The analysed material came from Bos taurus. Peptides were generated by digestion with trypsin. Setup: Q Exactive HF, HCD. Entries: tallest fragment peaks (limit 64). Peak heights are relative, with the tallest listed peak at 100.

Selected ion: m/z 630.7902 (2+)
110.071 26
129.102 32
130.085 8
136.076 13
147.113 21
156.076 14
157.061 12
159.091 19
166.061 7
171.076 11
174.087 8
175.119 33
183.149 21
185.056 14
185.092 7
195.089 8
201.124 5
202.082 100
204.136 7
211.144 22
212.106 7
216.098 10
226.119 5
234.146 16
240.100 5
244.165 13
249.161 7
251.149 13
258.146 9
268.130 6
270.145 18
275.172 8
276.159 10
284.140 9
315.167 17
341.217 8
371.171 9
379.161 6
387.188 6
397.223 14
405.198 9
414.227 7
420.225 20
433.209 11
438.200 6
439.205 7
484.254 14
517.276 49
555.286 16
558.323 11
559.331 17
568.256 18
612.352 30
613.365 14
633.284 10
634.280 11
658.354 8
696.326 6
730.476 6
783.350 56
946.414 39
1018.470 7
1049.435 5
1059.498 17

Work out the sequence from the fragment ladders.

The precursor has m/z 630.7902 and charge 2+, which gives a neutral mass of 1259.566 Da.

y ladder from the C-terminus, baseline water + proton = 19.018:
y1 147.113: +128.095 = K
y2 276.159: +129.046 = E
y3 405.198: +129.039 = E
y4 568.256: +163.058 = Y
y5 696.326: +128.070 = Q
y6 783.350: +87.024 = S
y7 946.414: +163.064 = Y
y8 1059.498: +113.084 = L/I
Gap between the last y ion and the whole peptide (MH+): 201.08 = maybe N + S; order not shown

b series, N-terminal residue first, counted from a proton (1.007):
b2 202.082: +201.075 = maybe N + S; order not shown
b3 315.167: +113.085 = L/I

Together the steps give (201.075 Da)LYSQYEEK, with each open stretch written as its mass. Each L may be isoleucine.

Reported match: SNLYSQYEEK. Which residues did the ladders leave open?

201.075 Da is SN, whose residues add up to 201.075.
Its calculated mass is 1259.567 Da, and the precursor gives 1259.566.

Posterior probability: 0.99
Ions assigned:
mz,ion
202.082,b2
783.350,y6
946.414,y7
129.102,y1-H2O
147.113,y1
568.256,y4
315.167,b3
1059.498,y8
185.056,b2-NH3
136.076,Y immonium
276.159,y2
258.146,y2-H2O
405.198,y3
174.087,a2
130.085,y1-NH3
387.188,y3-H2O
696.326,y5
379.161,internal YSQ